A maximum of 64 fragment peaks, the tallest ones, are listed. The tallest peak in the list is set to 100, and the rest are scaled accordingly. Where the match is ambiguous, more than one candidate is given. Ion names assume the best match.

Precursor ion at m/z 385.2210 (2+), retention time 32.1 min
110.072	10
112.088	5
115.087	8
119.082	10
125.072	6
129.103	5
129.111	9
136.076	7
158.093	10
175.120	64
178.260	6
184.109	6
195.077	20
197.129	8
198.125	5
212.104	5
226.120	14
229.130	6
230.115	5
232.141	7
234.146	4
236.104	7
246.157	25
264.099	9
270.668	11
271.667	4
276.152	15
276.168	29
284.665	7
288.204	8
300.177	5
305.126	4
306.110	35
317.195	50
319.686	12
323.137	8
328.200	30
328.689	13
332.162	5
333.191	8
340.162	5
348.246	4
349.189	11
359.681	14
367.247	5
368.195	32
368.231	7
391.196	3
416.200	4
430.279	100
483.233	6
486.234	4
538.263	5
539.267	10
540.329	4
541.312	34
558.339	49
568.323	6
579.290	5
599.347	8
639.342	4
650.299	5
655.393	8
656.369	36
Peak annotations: 175.120 y1, 246.157 y2, 317.195 y3, 430.279 y4, 558.339 y5, 655.393 y6, 328.200 y6++, 212.104 b2, 340.162 b3, 158.093 y1-NH3, 229.130 y2-NH3, 541.312 y5-NH3, 319.686 y6-NH3++, 195.077 b2-NH3, 323.137 b3-NH3, 184.109 a2, 198.125 int. PQ-CO, 226.120 int. PQ, 112.088 imm R-NH3
Peptide matches:
#1 NPQLAAR - firm, 99%
Backbone bonds with an ion: 6 of 6; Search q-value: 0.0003; From protein: Aminopeptidase N (pepN, Q2KAN3); Location: 830-836; Protein's organism: Rhizobium etli; Observed mass: 768.427 Da; Order taken from the database: none

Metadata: The sample was taken from Rhizobium etli CFN 42. Cells lysed in urea/CHAPS, reduced, alkylated with IAA, ethanol-precipitated, lysines chemically acetylated, trypsin-digested, SDC removed; nano-LC-MS/MS on Orbitrap, MaxQuant label-free identification. Digestion: trypsin. MS/MS on LTQ, fragmentation by HCD.